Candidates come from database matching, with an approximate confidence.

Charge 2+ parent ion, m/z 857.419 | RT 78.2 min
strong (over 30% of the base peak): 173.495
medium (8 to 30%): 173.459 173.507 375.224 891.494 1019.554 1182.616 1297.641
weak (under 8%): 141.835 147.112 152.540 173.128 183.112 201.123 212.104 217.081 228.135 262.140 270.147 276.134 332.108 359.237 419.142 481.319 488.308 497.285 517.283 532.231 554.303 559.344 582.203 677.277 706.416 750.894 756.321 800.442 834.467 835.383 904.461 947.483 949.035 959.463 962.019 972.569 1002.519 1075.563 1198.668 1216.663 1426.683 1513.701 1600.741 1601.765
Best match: ISSEDYQGQFAILDK
ID confidence: confident
PTMs: none; Formula: C76H116N18O27; Theoretical neutral mass: 1712.8257 Da; Share of listed intensity explained: 46%; Backbone bonds with an ion: 14 of 14; Stretches of unproven order: none
Annotation: {"147.112": "y1", "173.128": "a2", "183.112": "b2-H2O", "201.123": "b2", "217.081": "SE internal", "262.140": "y2", "270.147": "b3-H2O", "276.134": "QF internal", "332.108": "SED internal", "375.224": "y3", "419.142": "SSED internal", "488.308": "y4", "532.231": "b5", "559.344": "y5", "677.277": "b6-H2O", "706.416": "y6", "834.467": "y7", "891.494": "y8", "1002.519": "y9-NH3", "1019.554": "y9", "1182.616": "y10", "1297.641": "y11", "1426.683": "y12", "1513.701": "y13", "1600.741": "y14"}

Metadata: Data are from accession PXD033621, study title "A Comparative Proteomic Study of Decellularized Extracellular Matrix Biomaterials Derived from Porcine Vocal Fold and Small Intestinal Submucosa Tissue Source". Sample species: Sus scrofa. The sample: material: vocal fold; treatment: native (not decellularized). Protease used: trypsin. Instrument | Orbitrap Fusion.